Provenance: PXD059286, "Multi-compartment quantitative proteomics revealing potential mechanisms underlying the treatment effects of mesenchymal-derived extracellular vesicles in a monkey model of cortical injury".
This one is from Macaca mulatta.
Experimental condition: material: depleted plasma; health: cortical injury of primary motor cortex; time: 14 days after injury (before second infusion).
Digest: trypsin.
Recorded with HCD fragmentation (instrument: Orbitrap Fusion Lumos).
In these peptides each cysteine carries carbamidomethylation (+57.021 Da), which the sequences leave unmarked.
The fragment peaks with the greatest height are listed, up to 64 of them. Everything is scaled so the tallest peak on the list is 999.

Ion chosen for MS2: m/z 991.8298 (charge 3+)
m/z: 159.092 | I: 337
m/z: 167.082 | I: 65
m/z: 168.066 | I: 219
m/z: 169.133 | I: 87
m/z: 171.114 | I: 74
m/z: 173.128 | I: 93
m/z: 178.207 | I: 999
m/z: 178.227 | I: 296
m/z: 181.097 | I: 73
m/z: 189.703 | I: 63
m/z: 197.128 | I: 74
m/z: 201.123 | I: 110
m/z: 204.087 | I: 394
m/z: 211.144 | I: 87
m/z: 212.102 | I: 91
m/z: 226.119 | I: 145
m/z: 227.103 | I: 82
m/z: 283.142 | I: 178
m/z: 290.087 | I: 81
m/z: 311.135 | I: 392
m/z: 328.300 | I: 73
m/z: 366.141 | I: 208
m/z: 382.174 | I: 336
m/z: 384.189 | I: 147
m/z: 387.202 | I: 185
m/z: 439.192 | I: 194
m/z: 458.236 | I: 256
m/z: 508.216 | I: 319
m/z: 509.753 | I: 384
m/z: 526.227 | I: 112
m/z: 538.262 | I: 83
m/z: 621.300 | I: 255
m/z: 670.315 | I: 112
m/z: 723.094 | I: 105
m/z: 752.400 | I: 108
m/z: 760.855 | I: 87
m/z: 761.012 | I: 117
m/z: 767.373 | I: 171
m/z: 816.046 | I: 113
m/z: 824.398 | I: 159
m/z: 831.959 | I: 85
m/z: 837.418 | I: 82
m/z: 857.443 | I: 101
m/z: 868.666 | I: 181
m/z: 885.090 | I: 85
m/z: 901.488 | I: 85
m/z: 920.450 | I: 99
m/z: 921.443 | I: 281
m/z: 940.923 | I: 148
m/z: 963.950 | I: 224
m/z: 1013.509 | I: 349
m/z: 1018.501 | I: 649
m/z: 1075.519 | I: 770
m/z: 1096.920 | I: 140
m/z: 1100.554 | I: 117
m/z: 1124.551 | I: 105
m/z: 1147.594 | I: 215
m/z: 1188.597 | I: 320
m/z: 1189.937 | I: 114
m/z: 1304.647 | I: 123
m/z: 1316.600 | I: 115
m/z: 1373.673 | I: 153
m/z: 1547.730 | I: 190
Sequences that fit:
1) [-17.0265]-QAGAAGSLLNFGSGVLSSGQLGPPGPPDAPDR | firm
Formula: C129H201N37O44
Theoretical neutral mass: 2972.4628 Da
Cleavages seen: 17 of 31
Measured neutral mass: 2972.468 Da
Order not shown by the fragments: Q1-A4, N10-F11, G12-L16, G19-Q20, P27-D28, P30-R32
Identified fragments:
171.114 int LG
173.128 int SL-CO
201.123 int SL
212.102 a3+
283.142 a4+
311.135 b4+
382.174 b5+
384.189 y7++
387.202 y3+
439.192 b6+
458.236 y4+
508.216 b7-H2O+
509.753 y10++
526.227 b7+
538.262 y11++
621.300 b8-H2O+
670.315 y6+
752.400 b9+
767.373 y7+
824.398 y8+
921.443 y9+
1013.509 b11+
1018.501 y10+
1075.519 y11+
1188.597 y12+
1373.673 y14+
1547.730 y16+